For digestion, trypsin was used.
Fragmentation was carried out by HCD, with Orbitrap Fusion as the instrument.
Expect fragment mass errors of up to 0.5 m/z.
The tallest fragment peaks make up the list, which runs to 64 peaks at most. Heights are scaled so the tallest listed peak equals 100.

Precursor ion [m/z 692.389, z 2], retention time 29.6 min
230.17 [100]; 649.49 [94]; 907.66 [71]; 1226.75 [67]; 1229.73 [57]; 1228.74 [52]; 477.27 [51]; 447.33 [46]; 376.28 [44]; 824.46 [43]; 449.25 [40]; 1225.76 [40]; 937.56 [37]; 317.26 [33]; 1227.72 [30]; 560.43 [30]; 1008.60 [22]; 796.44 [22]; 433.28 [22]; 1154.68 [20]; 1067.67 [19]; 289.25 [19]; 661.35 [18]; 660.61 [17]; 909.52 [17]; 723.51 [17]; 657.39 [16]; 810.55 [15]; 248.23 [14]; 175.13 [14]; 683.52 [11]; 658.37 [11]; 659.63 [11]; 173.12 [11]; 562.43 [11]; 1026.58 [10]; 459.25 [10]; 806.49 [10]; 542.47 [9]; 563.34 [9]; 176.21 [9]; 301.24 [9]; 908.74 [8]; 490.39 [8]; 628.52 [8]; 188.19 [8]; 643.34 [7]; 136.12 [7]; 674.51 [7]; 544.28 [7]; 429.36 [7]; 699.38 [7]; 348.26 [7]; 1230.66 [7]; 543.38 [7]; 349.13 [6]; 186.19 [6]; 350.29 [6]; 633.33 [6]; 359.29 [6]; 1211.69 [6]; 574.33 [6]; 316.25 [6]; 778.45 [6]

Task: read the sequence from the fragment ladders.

Precursor m/z 692.389 at 2+ works out to 1382.763 Da neutral mass.

From a start of water plus a proton (19.018), the y ions read from the C-terminal end:
y1 376.28: +357.26 = K(+229.16)
y2 447.33: +71.05 = A
y3 560.43: +113.10 = L/I
y4 723.51: +163.08 = Y
y5 810.55: +87.04 = S
y6 907.66: +97.11 = P
y7 1067.67: +160.01 = C(+57.02)
Subtract the last y ion from the whole peptide (MH+): 316.10 = S with the terminal +229.16

b series, reading in from the N-terminus, initial value a proton (1.007):
b1 317.26: +316.25 = S with the terminal +229.16
b2 477.27: +160.01 = C(+57.02)
b3 574.33: +97.06 = P
b4 661.35: +87.02 = S
b5 824.46: +163.11 = Y
b6 937.56: +113.10 = L/I
b7 1008.60: +71.04 = A
Mass difference, last b ion to MH+ minus H2O: 357.16 = K(+229.16)

The peptide comes out as [+229.1629]-SC[+57.0215]PSYIAK[+229.1629], calculated mass 1382.763 Da. The ladders do not distinguish L from I.

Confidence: confident, 99%
Assigned peaks: 907.66 = y6 | 477.27 = b2 | 447.33 = y2 | 376.28 = y1 | 824.46 = b5 | 449.25 = a2 | 937.56 = b6 | 317.26 = b1 | 560.43 = y3 | 1008.60 = b7 | 796.44 = a5 | 1067.67 = y7 | 289.25 = a1 | 661.35 = b4 | 909.52 = a6 | 723.51 = y4 | 810.55 = y5 | 683.52 = parent-H2O++ | 459.25 = b2-H2O | 806.49 = b5-H2O | 542.47 = y3-H2O | 908.74 = y6 iso1 | 643.34 = b4-H2O | 136.12 = Imm-Y | 429.36 = y2-H2O | 633.33 = a4 | 359.29 = y1-NH3 | 574.33 = b3